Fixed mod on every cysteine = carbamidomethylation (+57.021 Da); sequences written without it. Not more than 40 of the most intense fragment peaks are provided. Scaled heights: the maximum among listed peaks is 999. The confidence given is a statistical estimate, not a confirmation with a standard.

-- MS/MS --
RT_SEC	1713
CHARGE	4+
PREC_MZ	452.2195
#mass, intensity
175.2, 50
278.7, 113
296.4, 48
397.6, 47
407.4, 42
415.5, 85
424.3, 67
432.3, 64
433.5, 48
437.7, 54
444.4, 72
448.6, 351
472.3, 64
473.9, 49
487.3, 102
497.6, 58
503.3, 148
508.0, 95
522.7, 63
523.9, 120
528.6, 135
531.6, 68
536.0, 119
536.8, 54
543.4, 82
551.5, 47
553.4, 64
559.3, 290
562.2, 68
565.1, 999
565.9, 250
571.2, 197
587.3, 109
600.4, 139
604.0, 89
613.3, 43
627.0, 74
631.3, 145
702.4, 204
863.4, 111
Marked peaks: y1 = 175.2, y3 = 432.3, y4 = 503.3, y5 = 631.3, y6 = 702.4, y9 2+ = 523.9, y10 2+ = 604.0, y13 3+ = 536.0, y14 3+ = 565.1, b5 = 600.4, y5-H2O = 613.3
Best hit: LSRQDCTDKAQAQER (0.99)
Theoretical neutral mass: 1804.8486 Da | Intensity explained: 42% | Bond coverage: 9 of 14 | Source protein: Cilia- and flagella-associated protein 418 (CFAP418, A0A6J0SXG2) | Location: 19-33 | Species: Pogona vitticeps | Residues the ladder does not order: R3-D5, T7-K9, Q13-E14

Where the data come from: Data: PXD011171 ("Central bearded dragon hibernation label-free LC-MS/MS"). Sample organism: Pogona vitticeps. Digestion protease: trypsin. The mass spectrometer was Orbitrap Fusion Lumos. Fragment masses are of low resolution, good to about 0.5 m/z.